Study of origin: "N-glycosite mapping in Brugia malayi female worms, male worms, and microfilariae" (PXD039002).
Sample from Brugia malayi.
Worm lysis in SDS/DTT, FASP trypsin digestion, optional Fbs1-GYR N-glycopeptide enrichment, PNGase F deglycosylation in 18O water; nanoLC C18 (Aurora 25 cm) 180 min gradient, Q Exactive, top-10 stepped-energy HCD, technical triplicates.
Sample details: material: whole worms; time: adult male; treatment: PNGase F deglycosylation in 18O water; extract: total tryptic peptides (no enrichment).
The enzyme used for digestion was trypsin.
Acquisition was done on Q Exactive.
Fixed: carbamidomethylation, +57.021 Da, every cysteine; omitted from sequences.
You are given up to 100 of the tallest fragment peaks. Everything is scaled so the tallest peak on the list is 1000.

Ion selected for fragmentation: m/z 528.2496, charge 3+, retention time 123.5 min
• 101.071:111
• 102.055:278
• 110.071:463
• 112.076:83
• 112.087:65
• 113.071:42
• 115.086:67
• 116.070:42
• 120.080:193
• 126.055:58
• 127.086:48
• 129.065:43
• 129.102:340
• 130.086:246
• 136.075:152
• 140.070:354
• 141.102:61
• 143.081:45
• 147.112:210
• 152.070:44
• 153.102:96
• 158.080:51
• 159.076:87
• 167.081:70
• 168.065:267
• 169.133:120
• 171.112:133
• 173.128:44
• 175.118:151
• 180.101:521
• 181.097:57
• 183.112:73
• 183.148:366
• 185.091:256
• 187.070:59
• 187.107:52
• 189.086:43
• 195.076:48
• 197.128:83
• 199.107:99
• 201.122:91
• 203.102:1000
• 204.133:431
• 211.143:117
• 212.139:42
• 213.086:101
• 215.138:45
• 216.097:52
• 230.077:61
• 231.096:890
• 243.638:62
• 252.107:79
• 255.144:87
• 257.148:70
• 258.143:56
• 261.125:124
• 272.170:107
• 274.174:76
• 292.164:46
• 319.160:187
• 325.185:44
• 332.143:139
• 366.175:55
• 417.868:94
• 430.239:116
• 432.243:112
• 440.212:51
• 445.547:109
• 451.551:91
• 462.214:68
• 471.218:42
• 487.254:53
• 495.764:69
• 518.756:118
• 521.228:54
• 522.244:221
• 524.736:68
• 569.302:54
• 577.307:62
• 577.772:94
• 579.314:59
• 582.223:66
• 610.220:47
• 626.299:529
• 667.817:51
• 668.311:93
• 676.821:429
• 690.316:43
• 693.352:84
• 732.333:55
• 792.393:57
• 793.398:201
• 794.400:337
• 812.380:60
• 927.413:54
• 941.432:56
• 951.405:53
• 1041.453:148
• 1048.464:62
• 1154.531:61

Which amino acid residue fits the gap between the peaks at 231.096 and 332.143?
A gap of 101.047 fits threonine (T), residue mass 101.048.

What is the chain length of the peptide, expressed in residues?
Peptide length = 14 residues.

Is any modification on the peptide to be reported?
No.

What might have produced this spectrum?
TETPLNDENHIDGK, probability 0.99

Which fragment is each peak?
102.055: immonium E; 110.071: immonium H; 129.102: y1-H2O; 130.086: y1-NH3; 147.112: y1; 171.112: int. TP-CO; 181.097: int. TP-H2O; 183.148: int. PL-CO; 187.107: y2-NH3; 199.107: int. TP; 203.102: a2; 204.133: y2; 211.143: int. PL; 213.086: b2-H2O; 230.077: int. ND; 231.096: b2; 252.107: int. NH; 319.160: y3; 325.185: int. PLN; 332.143: b3; 366.175: int. HID; 417.868: y11(3+); 432.243: y4; 440.212: int. PLND; 451.551: y12(3+); 521.228: y9(2+); 522.244: prec-H2O(3+); 569.302: y5; 577.772: y10(2+); 626.299: y11(2+); 667.817: y12-H2O(2+); 668.311: y12-NH3(2+); 676.821: y12(2+); 732.333: y13-H2O(2+); 812.380: y7; 927.413: y8; 1041.453: y9; 1154.531: y10